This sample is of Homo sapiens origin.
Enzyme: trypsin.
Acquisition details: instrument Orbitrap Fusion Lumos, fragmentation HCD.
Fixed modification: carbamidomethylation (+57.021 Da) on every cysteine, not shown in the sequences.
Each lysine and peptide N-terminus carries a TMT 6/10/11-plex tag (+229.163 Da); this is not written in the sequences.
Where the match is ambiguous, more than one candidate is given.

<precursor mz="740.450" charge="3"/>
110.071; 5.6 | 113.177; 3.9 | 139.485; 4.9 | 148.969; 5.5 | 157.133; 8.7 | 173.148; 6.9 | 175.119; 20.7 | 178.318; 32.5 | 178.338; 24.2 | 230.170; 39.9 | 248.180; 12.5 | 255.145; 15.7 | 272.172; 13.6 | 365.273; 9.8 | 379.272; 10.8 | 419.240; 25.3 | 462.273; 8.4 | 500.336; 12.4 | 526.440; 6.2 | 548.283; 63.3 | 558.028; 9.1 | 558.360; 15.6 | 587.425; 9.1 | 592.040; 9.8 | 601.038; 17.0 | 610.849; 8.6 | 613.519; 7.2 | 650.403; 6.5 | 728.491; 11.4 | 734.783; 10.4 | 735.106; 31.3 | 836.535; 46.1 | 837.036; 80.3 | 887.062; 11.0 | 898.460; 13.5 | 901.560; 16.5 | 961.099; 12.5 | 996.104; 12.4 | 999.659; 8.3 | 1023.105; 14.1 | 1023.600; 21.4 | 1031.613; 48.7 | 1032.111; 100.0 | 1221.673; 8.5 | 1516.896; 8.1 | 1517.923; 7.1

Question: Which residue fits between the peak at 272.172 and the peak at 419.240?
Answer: gap=147.068; residue=phenylalanine (F); residue mass=147.068

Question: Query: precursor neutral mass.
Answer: In daltons, 2218.328, from (m/z − 1.00728) × 3.

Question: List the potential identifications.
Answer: KGLIEVKTDEFPR [99%]

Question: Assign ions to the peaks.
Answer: 175.119 is y1 | 230.170 is intact tag | 255.145 is y2-NH3 | 272.172 is y2 | 379.272 is b3++ | 419.240 is y3 | 500.336 is b5++ | 548.283 is y4 | 587.425 is b1 | 610.849 is y8++ | 728.491 is b7++ | 734.783 is parent-NH3+++ | 836.535 is b9++ | 837.036 is b9++ isotope | 999.659 is b5 | 1023.105 is b12++ | 1023.600 is b12++ isotope